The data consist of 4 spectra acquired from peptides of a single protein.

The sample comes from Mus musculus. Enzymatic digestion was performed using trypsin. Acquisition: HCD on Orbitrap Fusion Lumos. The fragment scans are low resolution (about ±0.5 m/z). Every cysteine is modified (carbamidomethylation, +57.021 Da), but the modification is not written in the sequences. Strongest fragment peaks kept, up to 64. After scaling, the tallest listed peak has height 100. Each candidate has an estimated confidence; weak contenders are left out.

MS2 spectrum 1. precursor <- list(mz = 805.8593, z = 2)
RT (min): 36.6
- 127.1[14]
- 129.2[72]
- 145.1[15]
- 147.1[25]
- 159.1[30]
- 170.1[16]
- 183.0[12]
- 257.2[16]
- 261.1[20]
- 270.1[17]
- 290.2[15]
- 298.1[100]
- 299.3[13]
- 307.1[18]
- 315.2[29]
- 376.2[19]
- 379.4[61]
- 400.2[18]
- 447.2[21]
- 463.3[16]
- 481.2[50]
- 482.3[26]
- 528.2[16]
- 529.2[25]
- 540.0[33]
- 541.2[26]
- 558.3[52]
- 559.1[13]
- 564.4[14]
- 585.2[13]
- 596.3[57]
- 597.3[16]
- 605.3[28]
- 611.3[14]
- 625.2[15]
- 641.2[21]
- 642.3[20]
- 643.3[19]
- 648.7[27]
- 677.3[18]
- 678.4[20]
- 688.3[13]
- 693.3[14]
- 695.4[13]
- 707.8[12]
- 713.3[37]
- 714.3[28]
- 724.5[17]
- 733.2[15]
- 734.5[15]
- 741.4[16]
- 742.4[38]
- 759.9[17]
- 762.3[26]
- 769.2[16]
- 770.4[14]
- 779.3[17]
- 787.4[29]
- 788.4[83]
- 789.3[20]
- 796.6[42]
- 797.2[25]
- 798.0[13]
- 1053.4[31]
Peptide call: WKKDPCTVCECK
Reliability: 99%
Assigned peaks: 129.2 y1-H2O; 147.1 y1; 290.2 y2-NH3; 298.1 b2-NH3; 307.1 y2; 315.2 b2; 558.3 b4; 559.1 b4 13C; 596.3 y4; 597.3 y4 13C; 677.3 y5-H2O; 695.4 y5; 713.3 y11^2; 779.3 y6-NH3; 787.4 a6; 796.6 precursor-H2O^2; 1053.4 y8

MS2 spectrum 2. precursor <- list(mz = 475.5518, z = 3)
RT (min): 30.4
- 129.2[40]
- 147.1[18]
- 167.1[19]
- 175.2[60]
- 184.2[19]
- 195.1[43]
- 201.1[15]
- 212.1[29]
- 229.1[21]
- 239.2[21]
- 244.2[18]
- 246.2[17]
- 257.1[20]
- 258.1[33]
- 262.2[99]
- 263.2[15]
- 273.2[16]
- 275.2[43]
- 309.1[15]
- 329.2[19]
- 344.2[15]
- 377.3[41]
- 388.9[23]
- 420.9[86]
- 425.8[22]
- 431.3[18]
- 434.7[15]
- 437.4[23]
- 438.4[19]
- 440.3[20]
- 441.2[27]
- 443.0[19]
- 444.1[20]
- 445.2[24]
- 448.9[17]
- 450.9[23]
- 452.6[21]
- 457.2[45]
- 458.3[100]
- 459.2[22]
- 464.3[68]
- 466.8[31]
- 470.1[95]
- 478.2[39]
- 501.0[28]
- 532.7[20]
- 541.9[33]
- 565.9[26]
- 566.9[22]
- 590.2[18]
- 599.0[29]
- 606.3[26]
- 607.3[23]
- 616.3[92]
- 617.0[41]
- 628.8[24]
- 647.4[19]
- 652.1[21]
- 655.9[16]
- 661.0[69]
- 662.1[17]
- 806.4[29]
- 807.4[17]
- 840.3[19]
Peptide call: NNNELSM[+15.9949]KTDSR
Reliability: 99%
Assigned peaks: 175.2 y1; 201.1 a2; 212.1 b2-NH3; 229.1 b2; 244.2 y2-H2O; 262.2 y2; 377.3 y3 or y6^2; 420.9 y7^2; 478.2 y4; 541.9 y9^2; 599.0 y10^2; 606.3 y5; 617.0 b11-H2O^2; 655.9 y11^2; 840.3 y7

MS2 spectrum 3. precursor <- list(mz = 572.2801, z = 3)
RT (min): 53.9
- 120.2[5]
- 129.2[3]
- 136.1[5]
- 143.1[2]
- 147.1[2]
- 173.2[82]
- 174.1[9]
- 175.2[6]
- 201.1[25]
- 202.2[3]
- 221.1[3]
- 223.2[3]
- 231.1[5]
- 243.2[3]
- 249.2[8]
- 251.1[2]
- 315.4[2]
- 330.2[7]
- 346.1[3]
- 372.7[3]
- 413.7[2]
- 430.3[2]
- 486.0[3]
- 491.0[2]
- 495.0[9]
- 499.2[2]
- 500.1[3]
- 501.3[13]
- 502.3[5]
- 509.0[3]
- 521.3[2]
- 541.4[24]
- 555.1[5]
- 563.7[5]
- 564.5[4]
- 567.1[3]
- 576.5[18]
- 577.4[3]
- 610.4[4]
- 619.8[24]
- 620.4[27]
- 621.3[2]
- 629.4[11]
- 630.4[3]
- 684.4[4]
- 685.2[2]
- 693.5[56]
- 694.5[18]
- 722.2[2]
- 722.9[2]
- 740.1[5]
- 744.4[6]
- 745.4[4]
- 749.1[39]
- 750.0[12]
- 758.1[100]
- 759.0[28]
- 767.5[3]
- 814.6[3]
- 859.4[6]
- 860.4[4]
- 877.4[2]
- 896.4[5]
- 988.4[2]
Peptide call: SLEFSYEDDKPTKR
Reliability: 99%
Assigned peaks: 120.2 Imm-F; 136.1 Imm-Y; 173.2 a2; 201.1 b2; 330.2 b3; 372.7 y6^2; 495.0 y8^2; 501.3 y4; 502.3 y4 13C; 576.5 y9^2; 619.8 y10^2; 629.4 y5; 630.4 y5 13C; 693.5 y11^2; 744.4 y6; 745.4 y6 13C; 749.1 y12-H2O^2; 758.1 y12^2; 814.6 y13^2; 859.4 y7; 860.4 y7 13C; 988.4 y8

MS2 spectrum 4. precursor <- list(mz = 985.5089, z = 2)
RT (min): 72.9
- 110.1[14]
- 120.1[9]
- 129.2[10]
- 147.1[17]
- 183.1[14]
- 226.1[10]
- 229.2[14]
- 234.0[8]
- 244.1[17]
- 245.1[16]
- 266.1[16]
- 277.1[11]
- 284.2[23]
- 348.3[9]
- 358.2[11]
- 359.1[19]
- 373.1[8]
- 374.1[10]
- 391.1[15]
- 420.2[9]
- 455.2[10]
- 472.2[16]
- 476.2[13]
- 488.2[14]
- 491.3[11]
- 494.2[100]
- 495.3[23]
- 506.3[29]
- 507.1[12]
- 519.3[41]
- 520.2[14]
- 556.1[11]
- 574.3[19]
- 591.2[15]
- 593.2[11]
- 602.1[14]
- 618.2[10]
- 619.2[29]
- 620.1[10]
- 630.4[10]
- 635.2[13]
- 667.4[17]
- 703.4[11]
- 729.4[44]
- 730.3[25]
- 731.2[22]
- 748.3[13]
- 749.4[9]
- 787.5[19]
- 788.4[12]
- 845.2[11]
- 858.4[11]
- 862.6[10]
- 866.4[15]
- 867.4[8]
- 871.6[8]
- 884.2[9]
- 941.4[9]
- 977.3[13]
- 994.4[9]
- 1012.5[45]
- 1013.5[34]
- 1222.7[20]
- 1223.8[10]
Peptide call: LDENFEPIPQGHVPLHK
Reliability: 99%
Assigned peaks: 110.1 Imm-H; 120.1 Imm-F; 147.1 y1; 229.2 b2; 266.1 y2-H2O; 284.2 y2; 358.2 b3; 455.2 b4-NH3; 472.2 b4; 476.2 y4-H2O; 494.2 y4; 495.3 y4 13C; 591.2 a5; 593.2 y5; 602.1 b5-NH3; 619.2 b5; 620.1 b5 13C; 748.3 b6; 787.5 y7; 788.4 y7 13C; 845.2 b7; 871.6 y15^2; 941.4 b8-NH3; 1012.5 y9; 1013.5 y9 13C; 1222.7 y11; 1223.8 y11 13C

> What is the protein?
Peroxidasin homolog (Pxdn, Q3UQ28).

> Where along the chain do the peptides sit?
NNNELSMKTDSR (279-290), LDENFEPIPQGHVPLHK (1081-1097), SLEFSYEDDKPTKR (1334-1347), WKKDPCTVCECK (1425-1436).

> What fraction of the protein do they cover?
Covered: 55 of 1475 residues = 4%.